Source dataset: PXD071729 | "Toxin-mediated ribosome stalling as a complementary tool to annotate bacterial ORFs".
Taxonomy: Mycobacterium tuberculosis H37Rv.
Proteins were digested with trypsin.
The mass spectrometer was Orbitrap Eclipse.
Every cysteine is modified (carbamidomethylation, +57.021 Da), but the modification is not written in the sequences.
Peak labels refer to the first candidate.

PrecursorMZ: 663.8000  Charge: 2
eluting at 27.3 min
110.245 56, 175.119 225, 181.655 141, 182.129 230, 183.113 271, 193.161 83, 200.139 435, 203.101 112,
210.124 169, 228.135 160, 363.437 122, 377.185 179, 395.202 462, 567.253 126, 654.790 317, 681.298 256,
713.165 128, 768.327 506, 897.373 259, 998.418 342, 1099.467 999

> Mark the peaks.
- 175.119: y1 +R
- 395.202: y3 +YG
- 567.253: y5 +GD
- 681.298: y6 +N
- 768.327: y7 +S
- 897.373: y8 +E
- 998.418: y9 +T
- 1099.467: y10 +T
- 228.135: b2 +QV
- 210.124: b2-H2O
- 200.139: a2
- 654.790: precursor-H2O++
- 203.101: int TT

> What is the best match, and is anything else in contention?
QVTTESNGDYGR (near certain)

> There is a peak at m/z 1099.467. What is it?
Peak at m/z 1099.467, assigned y10: the last 10 residues (TTESNGDYGR), charge 1+.

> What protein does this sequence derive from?
Conserved protein (Rv0822c, I6WZI4), residues 401 to 412.

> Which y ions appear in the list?
y1, y3, y5, y6, y7, y8, y9 and y10.